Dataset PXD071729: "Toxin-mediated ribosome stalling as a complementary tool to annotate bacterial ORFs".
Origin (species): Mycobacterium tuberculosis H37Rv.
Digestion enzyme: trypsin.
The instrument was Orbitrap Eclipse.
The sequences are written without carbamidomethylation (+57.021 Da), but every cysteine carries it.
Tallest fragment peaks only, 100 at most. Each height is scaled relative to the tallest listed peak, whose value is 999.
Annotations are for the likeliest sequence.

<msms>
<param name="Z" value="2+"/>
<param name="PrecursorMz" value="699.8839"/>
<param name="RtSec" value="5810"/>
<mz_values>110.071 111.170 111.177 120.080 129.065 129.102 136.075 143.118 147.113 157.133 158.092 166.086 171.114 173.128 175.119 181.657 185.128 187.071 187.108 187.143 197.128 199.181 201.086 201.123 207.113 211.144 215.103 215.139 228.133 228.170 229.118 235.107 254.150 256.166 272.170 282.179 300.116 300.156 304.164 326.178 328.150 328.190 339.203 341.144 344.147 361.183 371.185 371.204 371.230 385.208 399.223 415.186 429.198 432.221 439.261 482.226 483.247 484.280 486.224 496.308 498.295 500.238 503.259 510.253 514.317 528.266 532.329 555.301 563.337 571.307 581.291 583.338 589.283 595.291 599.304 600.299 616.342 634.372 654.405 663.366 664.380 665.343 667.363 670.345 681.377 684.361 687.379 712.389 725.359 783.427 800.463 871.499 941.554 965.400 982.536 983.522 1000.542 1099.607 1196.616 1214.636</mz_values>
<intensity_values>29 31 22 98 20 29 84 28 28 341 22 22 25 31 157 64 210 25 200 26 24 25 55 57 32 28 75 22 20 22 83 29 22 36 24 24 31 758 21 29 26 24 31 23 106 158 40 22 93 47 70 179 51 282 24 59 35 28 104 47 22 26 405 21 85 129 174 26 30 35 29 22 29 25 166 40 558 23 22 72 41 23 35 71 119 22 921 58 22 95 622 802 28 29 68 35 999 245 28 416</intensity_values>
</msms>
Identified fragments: 175.119 y1, 304.164 y2, 361.183 y3, 432.221 y4, 503.259 y5, 616.342 y6, 687.379 y7, 800.463 y8, 871.499 y9, 1000.542 y10, 1099.607 y11, 1214.636 y12, 185.128 b2, 300.156 b3, 399.223 b4, 528.266 b5, 599.304 b6, 712.389 b7, 783.427 b8, 158.092 y1-NH3, 670.345 y7-NH3, 982.536 y10-H2O, 983.522 y10-NH3, 1196.616 y12-H2O, 510.253 b5-H2O, 581.291 b6-H2O, 157.133 a2, 371.230 a4, 571.307 a6, 129.065 int. AG, 187.071 int. GE, 187.108 int. DV-CO, 201.086 int. EA, 201.123 int. LD-CO, 215.103 int. DV, 229.118 int. LD, 256.166 int. ALA, 344.147 int. DVE, 385.208 int. EALA, 415.186 int. DVEA
Candidate peptides:
#1 ALDVEALALAAGER, 99%
Modifications: none
Elemental formula: C60H103N17O21
Calculated mass: 1397.7514 Da
Error: +1.3 ppm
Cleavages seen: 12 of 13
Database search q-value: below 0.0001
Protein: Dihydrofolate synthase/folylpolyglutamate synthase (folC, I6Y0R5)
Position in protein: 411-424
Protein's organism: Mycobacterium tuberculosis
Precursor neutral mass: 1397.753 Da
Residues the ladder does not order: A1-L2